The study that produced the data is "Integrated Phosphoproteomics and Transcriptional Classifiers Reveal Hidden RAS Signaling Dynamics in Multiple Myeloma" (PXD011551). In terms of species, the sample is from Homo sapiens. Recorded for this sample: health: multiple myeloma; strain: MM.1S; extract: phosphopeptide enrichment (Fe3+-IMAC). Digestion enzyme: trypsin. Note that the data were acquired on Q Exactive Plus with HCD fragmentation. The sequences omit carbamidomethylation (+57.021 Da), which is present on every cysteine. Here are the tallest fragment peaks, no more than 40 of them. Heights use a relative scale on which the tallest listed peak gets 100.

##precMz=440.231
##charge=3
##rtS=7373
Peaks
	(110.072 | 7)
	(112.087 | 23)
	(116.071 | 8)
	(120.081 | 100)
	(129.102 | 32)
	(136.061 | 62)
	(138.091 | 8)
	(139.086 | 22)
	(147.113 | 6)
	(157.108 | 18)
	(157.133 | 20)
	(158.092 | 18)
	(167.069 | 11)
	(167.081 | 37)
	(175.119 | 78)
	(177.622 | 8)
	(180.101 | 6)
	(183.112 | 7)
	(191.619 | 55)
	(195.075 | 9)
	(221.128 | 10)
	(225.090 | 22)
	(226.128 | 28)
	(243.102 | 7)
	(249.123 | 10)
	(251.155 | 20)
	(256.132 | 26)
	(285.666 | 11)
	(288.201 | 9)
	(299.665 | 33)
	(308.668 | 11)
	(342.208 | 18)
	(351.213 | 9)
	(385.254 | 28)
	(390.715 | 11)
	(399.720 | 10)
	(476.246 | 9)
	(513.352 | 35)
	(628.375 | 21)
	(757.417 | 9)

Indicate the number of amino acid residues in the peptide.
It has 11 residues.

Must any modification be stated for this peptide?
Yes, the peptide bears phosphorylation on S4.

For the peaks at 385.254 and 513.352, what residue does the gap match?
Between the peaks lies a gap of 128.098, matching lysine (K), for which the residue mass is 128.095.

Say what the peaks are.
* 112.087 = immonium R-NH3
* 157.108 = y1-H2O
* 157.133 = a2
* 158.092 = y1-NH3
* 175.119 = y1
* 288.201 = y2
* 385.254 = y3
* 513.352 = y4
* 628.375 = y5
* 757.417 = y6

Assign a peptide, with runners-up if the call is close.
LALS(ph)PEDKPIR
Probability correct: 0.99

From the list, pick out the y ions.
y1, y2, y3, y4, y5 and y6.